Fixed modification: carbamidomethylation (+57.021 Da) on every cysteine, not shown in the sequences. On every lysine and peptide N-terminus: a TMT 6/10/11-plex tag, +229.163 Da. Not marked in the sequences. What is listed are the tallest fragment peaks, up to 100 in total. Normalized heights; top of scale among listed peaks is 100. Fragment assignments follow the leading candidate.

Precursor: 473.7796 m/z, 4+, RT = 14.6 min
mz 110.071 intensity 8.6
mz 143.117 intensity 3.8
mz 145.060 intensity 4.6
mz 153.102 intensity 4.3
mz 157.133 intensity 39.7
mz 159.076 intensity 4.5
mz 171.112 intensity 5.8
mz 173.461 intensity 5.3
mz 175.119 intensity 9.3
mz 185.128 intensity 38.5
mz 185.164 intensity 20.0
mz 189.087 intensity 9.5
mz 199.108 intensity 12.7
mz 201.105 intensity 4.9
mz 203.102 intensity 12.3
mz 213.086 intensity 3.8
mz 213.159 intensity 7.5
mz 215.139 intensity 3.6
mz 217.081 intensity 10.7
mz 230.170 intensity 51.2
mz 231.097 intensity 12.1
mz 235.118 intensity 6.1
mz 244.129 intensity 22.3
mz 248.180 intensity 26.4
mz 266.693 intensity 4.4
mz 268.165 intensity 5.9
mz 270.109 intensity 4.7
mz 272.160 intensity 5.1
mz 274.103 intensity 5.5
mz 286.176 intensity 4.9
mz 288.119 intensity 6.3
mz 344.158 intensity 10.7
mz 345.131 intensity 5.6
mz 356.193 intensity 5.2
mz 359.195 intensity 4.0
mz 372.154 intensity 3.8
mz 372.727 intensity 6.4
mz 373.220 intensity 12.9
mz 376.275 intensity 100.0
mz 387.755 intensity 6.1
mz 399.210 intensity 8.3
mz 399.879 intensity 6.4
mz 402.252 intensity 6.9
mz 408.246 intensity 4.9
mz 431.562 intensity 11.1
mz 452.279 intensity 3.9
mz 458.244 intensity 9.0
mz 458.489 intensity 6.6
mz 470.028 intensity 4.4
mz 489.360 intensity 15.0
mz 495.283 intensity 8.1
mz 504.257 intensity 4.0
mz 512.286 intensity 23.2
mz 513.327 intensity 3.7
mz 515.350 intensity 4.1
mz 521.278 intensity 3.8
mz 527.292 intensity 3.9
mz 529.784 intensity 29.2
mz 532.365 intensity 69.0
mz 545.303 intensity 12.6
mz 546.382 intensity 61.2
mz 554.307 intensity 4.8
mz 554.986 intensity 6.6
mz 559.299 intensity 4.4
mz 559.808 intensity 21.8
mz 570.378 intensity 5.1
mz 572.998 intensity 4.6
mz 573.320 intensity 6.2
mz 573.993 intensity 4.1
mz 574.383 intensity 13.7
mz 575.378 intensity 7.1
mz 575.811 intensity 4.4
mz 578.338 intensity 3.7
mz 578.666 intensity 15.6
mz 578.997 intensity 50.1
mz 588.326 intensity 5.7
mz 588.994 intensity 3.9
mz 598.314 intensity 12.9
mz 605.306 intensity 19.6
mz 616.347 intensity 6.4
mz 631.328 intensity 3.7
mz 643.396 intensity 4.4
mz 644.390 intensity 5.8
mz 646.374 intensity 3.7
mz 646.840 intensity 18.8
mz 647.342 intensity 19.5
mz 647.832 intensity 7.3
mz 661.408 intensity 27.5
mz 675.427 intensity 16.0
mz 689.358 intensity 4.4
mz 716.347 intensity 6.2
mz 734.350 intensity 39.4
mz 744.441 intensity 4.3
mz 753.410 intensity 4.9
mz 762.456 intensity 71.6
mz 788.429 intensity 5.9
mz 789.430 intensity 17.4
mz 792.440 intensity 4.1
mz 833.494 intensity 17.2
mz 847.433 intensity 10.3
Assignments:
y1+	376.28
y2++	266.69
y3+	661.41
y4++	387.76
y5++	452.28
y7++	545.30
b3++	402.25
b5++	495.28
b6++	559.81
b7++	616.35
y2-NH3+	515.35
y3-NH3+	644.39
whole tag	230.17
Sequence: TKDGEELERK (confident, 98%)
Chemical formula: C73[13C]12H145N18[15N]3O26; Monoisotopic mass: 1891.0983 Da; Precursor error: -4.8 ppm; Cleavages seen: 6 of 9; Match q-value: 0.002; Order not shown by the fragments: T1-D3, G4-E5

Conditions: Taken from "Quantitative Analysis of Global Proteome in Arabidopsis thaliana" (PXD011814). The sample analysed here came from Arabidopsis thaliana. The digestion used trypsin. Fragment spectra were generated by HCD and measured on Q Exactive.